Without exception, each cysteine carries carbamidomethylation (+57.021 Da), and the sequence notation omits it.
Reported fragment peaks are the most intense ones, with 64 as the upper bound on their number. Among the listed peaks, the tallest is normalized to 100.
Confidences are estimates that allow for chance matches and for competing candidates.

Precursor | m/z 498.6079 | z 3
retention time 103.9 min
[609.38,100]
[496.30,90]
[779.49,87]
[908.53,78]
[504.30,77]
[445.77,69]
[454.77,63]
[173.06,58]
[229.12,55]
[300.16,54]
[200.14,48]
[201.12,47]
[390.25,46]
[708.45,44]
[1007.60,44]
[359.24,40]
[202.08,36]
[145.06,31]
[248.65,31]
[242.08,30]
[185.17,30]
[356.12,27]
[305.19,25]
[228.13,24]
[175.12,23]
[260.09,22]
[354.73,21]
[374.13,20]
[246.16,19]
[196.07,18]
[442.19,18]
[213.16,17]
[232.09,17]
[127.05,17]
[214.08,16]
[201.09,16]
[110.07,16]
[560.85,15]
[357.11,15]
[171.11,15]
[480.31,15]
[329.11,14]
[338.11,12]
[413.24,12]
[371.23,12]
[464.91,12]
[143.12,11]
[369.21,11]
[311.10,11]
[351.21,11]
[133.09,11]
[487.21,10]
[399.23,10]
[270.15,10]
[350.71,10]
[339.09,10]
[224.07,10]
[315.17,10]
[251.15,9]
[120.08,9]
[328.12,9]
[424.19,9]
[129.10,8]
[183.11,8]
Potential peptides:
1) DGSNIVEAVLHLAR, 99%
Modifications: none | Calculated mass: 1492.7998 Da | Mass error: +1.4 ppm | Backbone bonds with an ion: 12 of 13 | Source protein: Ras and EF-hand domain-containing protein (RASEF, Q8IZ41) | Protein positions: 693-706 | Neutral mass: 1492.802 Da | Order not shown by the fragments: D1-G2
Identified fragments:
[609.38,100] <y5>
[496.30,90] <y4>
[779.49,87] <y7>
[908.53,78] <y8>
[504.30,77] <y9(2+)>
[445.77,69] <y8-H2O(2+)>
[454.77,63] <y8(2+)>
[173.06,58] <b2>
[229.12,55] <internal VE>
[300.16,54] <internal VEA>
[200.14,48] <internal NI-CO>
[201.12,47] <internal VE-CO>
[390.25,46] <y7(2+)>
[708.45,44] <y6>
[1007.60,44] <y9>
[359.24,40] <y3>
[202.08,36] <internal SN>
[145.06,31] <a2>
[248.65,31] <y4(2+)>
[242.08,30] <b3-H2O>
[185.17,30] <internal IV-CO>
[356.12,27] <b4-H2O>
[305.19,25] <y5(2+)>
[228.13,24] <internal NI>
[175.12,23] <y1>
[260.09,22] <b3>
[354.73,21] <y6(2+)>
[374.13,20] <b4>
[246.16,19] <y2>
[196.07,18] <?>
[442.19,18] <?>
[213.16,17] <internal IV>
[232.09,17] <a3>
[127.05,17] <?>
[214.08,16] <?>
[201.09,16] <internal EA>
[110.07,16] <imm. H>
[560.85,15] <y10(2+)>
[357.11,15] <b4-NH3>
[171.11,15] <internal AV>
[480.31,15] <?>
[329.11,14] <?>
[338.11,12] <?>
[413.24,12] <internal IVEA>
[371.23,12] <?>
[464.91,12] <?>
[143.12,11] <internal AV-CO>
[369.21,11] <?>
[311.10,11] <?>
[351.21,11] <?>
[133.09,11] <?>
[487.21,10] <b5>
[399.23,10] <internal VEAV>
[270.15,10] <?>
[350.71,10] <?>
[339.09,10] <?>
[224.07,10] <?>
[315.17,10] <internal SNI>
[251.15,9] <internal LH>
[120.08,9] <?>
[328.12,9] <?>
[424.19,9] <?>
[129.10,8] <?>
[183.11,8] <?>

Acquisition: The study covers Homo sapiens and Mus musculus. Recorded for this sample: material: pancreatic islets. Proteins were subjected to digestion with trypsin. How were the spectra acquired? On Q Exactive, using HCD.